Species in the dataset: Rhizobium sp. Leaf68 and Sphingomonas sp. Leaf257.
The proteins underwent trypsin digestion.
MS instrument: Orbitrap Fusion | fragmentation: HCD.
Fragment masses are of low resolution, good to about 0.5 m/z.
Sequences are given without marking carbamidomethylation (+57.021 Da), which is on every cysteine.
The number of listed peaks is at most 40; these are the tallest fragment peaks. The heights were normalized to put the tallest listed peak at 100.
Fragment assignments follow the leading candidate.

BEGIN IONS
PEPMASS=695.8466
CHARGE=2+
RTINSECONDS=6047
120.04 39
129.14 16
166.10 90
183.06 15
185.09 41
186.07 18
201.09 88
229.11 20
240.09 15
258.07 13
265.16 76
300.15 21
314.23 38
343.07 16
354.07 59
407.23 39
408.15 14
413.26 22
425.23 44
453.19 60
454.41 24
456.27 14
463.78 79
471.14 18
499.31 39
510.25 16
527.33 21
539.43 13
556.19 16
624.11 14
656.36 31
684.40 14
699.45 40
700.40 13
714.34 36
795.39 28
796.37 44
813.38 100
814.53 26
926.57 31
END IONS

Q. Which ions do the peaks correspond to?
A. 120.04 = immonium F | 166.10 = y1 | 240.09 = b2-H2O | 258.07 = b2 | 265.16 = y2 | 354.07 = b3-H2O | 453.19 = b4-H2O | 471.14 = b4 | 510.25 = b5-H2O | 714.34 = b7 | 795.39 = b8-H2O | 796.37 = b8-NH3 | 813.38 = b8 | 814.53 = b8 iso1 | 926.57 = b9

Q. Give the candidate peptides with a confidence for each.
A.
1. EQNVGGEVLAEVF [99%]

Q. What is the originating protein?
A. Small ribosomal subunit protein uS8 (rpsH, A0ABU5LV86, Sphingomonas sanguinis), residues 119 to 131; it is shared, with other genes numbering 1.